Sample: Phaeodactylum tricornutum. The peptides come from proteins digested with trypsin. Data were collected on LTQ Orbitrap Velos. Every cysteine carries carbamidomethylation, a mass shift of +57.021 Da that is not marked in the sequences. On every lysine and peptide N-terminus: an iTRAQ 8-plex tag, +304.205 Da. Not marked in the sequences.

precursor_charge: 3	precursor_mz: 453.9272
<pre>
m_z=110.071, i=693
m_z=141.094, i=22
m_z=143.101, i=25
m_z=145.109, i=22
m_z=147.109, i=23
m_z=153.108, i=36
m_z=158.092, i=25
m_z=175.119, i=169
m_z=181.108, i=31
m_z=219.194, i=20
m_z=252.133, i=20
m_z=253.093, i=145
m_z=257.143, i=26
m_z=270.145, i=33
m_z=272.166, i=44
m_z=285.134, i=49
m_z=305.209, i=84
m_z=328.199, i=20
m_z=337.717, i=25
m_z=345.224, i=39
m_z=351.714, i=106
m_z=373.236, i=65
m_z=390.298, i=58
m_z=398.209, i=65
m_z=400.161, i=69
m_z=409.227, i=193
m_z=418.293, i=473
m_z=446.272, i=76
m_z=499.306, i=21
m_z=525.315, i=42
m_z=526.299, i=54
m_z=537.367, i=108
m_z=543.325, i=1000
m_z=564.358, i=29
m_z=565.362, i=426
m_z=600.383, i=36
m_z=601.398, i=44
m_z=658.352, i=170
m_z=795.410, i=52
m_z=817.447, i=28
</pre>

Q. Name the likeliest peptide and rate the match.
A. IFHDPTAVR, very strong, 99%

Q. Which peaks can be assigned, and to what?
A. 175.12 is y1 +R | 345.22 is y3 +AV | 446.27 is y4 +T | 543.33 is y5 +P | 272.17 is y5(2+) | 658.35 is y6 +D | 795.41 is y7 +H | 398.21 is y7(2+) | 418.29 is b1 +I | 565.36 is b2 +F | 351.71 is b3(2+) +H | 817.45 is b4 +D | 409.23 is b4(2+) | 158.09 is y1-NH3 | 328.20 is y3-NH3 | 525.32 is y5-H2O | 526.30 is y5-NH3 | 390.30 is a1 | 537.37 is a2 | 252.13 is internal PTA-H2O | 253.09 is internal HD | 270.15 is internal PTA | 285.13 is internal FH | 400.16 is internal FHD | 110.07 is imm(H)